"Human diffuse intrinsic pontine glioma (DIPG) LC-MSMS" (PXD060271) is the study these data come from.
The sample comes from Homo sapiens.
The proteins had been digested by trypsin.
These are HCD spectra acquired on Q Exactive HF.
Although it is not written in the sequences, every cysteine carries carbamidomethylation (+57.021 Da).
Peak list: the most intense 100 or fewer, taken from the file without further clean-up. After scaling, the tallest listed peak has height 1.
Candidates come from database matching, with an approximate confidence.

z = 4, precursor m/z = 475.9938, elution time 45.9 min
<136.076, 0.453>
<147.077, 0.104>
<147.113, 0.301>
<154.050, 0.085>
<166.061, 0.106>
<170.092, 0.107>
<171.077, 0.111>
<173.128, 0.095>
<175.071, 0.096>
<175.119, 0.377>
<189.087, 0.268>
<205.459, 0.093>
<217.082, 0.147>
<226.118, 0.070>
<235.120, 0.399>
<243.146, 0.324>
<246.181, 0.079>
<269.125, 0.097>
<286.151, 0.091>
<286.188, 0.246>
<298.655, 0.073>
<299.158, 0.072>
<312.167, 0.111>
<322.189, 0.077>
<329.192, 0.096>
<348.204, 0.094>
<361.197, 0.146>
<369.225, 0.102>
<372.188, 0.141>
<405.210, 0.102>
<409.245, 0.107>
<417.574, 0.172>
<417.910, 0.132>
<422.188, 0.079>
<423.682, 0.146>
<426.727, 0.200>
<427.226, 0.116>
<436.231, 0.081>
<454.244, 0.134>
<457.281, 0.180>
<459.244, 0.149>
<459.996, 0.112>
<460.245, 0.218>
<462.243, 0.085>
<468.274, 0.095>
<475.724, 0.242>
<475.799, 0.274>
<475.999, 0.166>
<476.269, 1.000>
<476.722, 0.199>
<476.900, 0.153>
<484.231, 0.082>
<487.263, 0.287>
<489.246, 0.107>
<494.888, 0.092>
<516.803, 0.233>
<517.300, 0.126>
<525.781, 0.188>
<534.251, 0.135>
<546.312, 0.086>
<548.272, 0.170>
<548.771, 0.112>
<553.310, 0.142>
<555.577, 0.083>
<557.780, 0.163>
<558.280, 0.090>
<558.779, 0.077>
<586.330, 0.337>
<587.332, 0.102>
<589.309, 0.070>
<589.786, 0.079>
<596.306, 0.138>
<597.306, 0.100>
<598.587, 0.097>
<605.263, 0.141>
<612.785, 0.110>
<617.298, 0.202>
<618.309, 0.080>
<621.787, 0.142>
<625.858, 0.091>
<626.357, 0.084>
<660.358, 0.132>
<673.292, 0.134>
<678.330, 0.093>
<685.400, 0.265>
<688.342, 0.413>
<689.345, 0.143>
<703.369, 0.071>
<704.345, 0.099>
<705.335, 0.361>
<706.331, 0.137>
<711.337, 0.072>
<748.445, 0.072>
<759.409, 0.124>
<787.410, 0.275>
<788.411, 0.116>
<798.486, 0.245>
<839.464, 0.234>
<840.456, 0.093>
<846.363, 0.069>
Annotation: 136.08 is Imm-Y, 147.11 is y1, 246.18 is y2, 269.13 is b2-NH3, 286.15 is b2, 372.19 is y9³⁺, 405.21 is y10³⁺, 409.25 is y3, 436.23 is b4-H2O, 454.24 is b4, 460.00 is precursor-CH4SO⁴⁺, 460.25 is precursor-CH4SO⁴⁺ 13C, 489.25 is y8²⁺, 525.78 is y9-CH4SO²⁺, 548.27 is b10²⁺, 548.77 is b10²⁺ 13C, 557.78 is y9²⁺, 558.28 is y9²⁺ 13C, 558.78 is y9²⁺ 13C2, 589.31 is a5, 612.79 is b11-H2O²⁺, 617.30 is b5, 621.79 is b11²⁺, 678.33 is b12²⁺, 688.34 is b6, 689.35 is b6 13C, 787.41 is b7, 788.41 is b7 13C
Peptide: ERPAYAVHGNM(ox)LHYVK
Reliability: 99%
Alternatives: n/a
Chemical formula: C85H129N25O23S
Cleavages seen: 12 of 15
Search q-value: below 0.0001
Neutral mass: 1899.946 Da
Order taken from the database: E1-R2, P3-A4, G9-N10